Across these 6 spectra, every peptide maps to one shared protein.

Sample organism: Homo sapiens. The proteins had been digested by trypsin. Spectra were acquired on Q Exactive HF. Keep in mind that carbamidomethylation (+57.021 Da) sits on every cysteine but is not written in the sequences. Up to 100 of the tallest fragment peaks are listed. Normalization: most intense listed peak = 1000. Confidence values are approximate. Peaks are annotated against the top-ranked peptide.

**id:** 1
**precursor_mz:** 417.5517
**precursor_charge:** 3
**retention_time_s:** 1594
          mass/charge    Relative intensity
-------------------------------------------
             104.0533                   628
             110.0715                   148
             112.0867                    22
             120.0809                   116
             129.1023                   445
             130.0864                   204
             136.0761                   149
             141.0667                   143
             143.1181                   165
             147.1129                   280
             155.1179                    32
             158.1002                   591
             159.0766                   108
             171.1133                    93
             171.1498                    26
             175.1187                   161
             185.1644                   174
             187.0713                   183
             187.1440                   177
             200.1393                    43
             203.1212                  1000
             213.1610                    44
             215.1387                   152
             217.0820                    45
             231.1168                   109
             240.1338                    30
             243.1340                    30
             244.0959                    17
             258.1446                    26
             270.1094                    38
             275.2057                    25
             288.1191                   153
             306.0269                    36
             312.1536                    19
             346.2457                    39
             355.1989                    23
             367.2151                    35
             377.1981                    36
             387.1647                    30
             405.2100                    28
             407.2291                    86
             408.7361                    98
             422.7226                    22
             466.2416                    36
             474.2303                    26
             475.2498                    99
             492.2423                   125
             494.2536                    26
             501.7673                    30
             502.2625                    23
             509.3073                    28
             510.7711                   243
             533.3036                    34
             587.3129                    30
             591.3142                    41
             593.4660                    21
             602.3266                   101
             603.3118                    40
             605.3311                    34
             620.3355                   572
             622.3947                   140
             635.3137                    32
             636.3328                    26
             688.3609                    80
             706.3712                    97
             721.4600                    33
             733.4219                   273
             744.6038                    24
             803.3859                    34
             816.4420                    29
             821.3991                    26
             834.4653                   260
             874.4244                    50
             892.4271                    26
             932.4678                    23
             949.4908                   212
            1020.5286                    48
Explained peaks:
* 147.11 = y1 +K
* 377.20 = y3 +TE
* 533.30 = y4 +R
* 620.34 = y5 +S
* 733.42 = y6 +I
* 367.22 = y6++
* 834.47 = y7 +T
* 949.49 = y8 +D
* 475.25 = y8++
* 1020.53 = y9 +A
* 510.77 = y9++
* 231.12 = b2 +MV
* 129.10 = y1-H2O
* 130.09 = y1-NH3
* 258.14 = y2-H2O
* 602.33 = y5-H2O
* 603.31 = y5-NH3
* 816.44 = y7-H2O
* 408.74 = y7-H2O++
* 932.47 = y8-NH3
* 466.24 = y8-H2O++
* 501.77 = y9-H2O++
* 502.26 = y9-NH3++
* 203.12 = a2
* 143.12 = VA-CO internal
* 159.08 = AD-CO internal
* 171.11 = VA internal
* 187.07 = AD internal
* 187.14 = TI-CO internal
* 215.14 = TI internal
* 217.08 = DT internal
* 270.11 = ADT-H2O internal
* 288.12 = ADT internal
* 474.23 = SRTE internal
* 104.05 = imm(M)
* 112.09 = imm(R-NH3)
Best match: MVADTISRTEK (99%)

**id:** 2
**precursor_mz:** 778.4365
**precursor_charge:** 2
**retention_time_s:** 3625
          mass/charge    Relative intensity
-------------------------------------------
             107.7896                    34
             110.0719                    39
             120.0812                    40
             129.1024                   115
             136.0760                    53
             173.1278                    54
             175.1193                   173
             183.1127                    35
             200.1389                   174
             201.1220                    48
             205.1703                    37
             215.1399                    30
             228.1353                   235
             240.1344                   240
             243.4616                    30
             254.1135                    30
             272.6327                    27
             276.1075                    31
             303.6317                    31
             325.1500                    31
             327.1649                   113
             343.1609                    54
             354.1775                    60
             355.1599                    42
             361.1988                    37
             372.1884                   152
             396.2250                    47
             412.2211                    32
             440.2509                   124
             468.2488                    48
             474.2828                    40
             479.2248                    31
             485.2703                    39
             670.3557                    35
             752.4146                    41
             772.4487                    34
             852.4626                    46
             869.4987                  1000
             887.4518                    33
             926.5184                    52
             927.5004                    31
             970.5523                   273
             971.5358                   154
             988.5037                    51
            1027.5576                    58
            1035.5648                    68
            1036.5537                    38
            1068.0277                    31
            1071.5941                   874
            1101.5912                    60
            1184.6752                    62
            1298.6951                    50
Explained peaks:
* 175.12 = y1 +R
* 361.20 = y2 +W
* 474.28 = y3 +I
* 772.45 = y6 +GLQ
* 869.50 = y7 +P
* 970.55 = y8 +T
* 1071.59 = y9 +T
* 1184.68 = y10 +I
* 372.19 = b4
* 485.27 = b5 +I
* 240.13 = b3-H2O
* 354.18 = b4-H2O
* 355.16 = b4-NH3
* 468.25 = b5-NH3
* 173.13 = SL-CO internal
* 183.11 = SL-H2O internal
* 200.14 = LN-CO internal
* 201.12 = SL internal
* 215.14 = IT internal
* 228.14 = LN internal
* 396.23 = PGLQ internal
Best match: GSLNITTPGLQIWR (99%)

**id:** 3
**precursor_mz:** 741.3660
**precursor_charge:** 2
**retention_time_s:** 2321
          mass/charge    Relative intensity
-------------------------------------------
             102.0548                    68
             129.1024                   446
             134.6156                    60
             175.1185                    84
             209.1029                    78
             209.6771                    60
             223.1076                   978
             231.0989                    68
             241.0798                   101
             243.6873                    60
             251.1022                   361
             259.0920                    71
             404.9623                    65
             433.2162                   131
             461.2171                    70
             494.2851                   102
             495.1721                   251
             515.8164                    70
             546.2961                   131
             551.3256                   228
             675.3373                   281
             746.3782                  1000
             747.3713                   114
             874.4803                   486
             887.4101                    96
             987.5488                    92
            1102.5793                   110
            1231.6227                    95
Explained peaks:
* 175.12 = y1 +R
* 433.22 = y4 +GNS
* 546.30 = y5 +L
* 675.34 = y6 +E
* 746.38 = y7 +A
* 874.48 = y8 +K
* 987.55 = y9 +L
* 494.29 = y9++
* 1102.58 = y10 +D
* 1231.62 = y11 +E
* 251.10 = b2 +SY
* 495.17 = b4 +ED
* 223.11 = a2
* 102.05 = imm(E)
Best match: SYEDLKAELGNSR (99%)

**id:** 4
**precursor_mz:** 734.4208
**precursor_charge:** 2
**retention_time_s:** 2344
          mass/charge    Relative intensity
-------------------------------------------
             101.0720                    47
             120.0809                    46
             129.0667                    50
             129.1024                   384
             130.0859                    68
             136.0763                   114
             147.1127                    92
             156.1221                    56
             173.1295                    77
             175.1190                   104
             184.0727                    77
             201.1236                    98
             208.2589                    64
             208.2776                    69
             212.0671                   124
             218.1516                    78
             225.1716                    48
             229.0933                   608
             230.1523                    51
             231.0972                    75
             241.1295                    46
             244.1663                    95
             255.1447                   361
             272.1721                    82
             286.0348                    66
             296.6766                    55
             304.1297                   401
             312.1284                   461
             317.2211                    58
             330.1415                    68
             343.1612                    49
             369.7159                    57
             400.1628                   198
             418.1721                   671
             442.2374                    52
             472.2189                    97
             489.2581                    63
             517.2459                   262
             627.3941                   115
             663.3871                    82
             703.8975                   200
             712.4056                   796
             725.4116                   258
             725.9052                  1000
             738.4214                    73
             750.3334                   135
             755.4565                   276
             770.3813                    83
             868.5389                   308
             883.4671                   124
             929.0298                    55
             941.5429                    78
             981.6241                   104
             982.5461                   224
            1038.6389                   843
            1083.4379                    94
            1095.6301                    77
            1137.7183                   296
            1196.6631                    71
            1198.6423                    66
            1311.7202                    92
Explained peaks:
* 175.12 = y1 +R
* 272.17 = y2 +P
* 941.54 = y8
* 1198.64 = y10 +QE
* 1311.72 = y11 +L
* 770.38 = b6
* 883.47 = b7 +L
* 442.24 = b7++
* 1095.63 = b9 +VI
* 1196.66 = b10 +T
* 255.14 = y2-NH3
* 725.41 = prec-H2O++
* 725.91 = prec-NH3++
* 101.07 = imm(Q)
Best match: RLQEENLVITPR (98%)
Another precursor seems to contribute: NNTVGLIQLNRPK (2+, m/z 733.93): y1 147.11, b2 229.09, y2 244.17, b3 330.14, y5 627.39, y6 755.46, y7 868.54, y8 981.62, y9 1038.64, y10 1137.72

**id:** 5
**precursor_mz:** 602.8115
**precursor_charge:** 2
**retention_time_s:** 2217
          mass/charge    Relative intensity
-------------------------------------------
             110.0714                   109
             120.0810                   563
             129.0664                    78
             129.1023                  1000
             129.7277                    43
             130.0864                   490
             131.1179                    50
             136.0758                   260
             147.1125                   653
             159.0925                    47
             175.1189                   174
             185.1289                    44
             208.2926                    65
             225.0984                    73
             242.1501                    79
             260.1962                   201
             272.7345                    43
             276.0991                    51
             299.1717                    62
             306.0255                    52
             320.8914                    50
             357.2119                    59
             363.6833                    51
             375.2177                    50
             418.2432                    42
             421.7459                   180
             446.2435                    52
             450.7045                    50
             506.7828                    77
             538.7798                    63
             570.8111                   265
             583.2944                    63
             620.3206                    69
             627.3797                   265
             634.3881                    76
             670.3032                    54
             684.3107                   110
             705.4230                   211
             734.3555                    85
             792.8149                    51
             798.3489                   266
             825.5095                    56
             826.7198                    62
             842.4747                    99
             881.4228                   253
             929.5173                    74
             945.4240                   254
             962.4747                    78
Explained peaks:
* 147.11 = y1 +K
* 260.20 = y2 +I
* 634.39 = y5 +LNF
* 705.42 = y6 +A
* 842.47 = y7 +H
* 421.75 = y7++
* 929.52 = y8 +S
* 538.78 = y9++ +M[+15.9949]
* 129.07 = b2 +GA
* 276.10 = b3 +M[+15.9949]
* 684.31 = b7
* 798.35 = b8 +N
* 945.42 = b9 +F
* 129.10 = y1-H2O
* 130.09 = y1-NH3
* 506.78 = y9-CH4SO++
* 734.36 = b8-CH4SO
* 881.42 = b9-CH4SO
* 570.81 = prec-CH4SO++
* 185.13 = AL internal
* 225.10 = SH internal
* 299.17 = ALN internal
* 110.07 = imm(H)
* 120.08 = imm(F)
Best match: GAM[+15.9949]SHALNFIK (99%)

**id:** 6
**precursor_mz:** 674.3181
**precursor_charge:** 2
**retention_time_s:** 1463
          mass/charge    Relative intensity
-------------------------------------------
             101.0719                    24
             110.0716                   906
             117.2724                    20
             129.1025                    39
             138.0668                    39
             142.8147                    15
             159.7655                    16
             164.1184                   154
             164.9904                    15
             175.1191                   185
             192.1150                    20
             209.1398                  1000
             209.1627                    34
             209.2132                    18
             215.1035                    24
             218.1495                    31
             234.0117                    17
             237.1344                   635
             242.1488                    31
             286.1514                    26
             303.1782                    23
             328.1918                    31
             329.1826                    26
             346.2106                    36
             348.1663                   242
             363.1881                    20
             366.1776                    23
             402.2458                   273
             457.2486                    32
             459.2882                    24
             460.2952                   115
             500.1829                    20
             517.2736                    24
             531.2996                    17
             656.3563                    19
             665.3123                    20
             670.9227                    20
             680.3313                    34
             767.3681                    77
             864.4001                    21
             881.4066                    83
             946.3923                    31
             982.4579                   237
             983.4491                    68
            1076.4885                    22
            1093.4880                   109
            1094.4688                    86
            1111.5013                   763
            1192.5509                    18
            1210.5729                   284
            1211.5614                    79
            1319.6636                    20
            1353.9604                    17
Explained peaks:
* 175.12 = y1 +R
* 303.18 = y2 +Q
* 402.25 = y3 +V
* 517.27 = y4 +D
* 680.33 = y5 +Y
* 767.37 = y6 +S
* 881.41 = y7 +N
* 982.46 = y8 +T
* 1111.50 = y9 +E
* 1210.57 = y10 +V
* 237.13 = b2 +HV
* 366.18 = b3 +E
* 946.39 = b8
* 286.15 = y2-NH3
* 1093.49 = y9-H2O
* 1094.47 = y9-NH3
* 1192.55 = y10-H2O
* 348.17 = b3-H2O
* 209.14 = a2
* 665.31 = prec-H2O++
* 215.10 = DV internal
* 101.07 = imm(Q)
* 110.07 = imm(H)
Best match: HVETNSYDVQR (99%)

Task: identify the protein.
Villin-1 (VIL1, P09327).

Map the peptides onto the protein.
GSLNITTPGLQIWR (10-23), HVETNSYDVQR (128-138), GAMSHALNFIK (310-320), MVADTISRTEK (572-582), RLQEENLVITPR (609-620), SYEDLKAELGNSR (724-736).

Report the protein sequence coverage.
Coverage = 72/827 residues = 9%.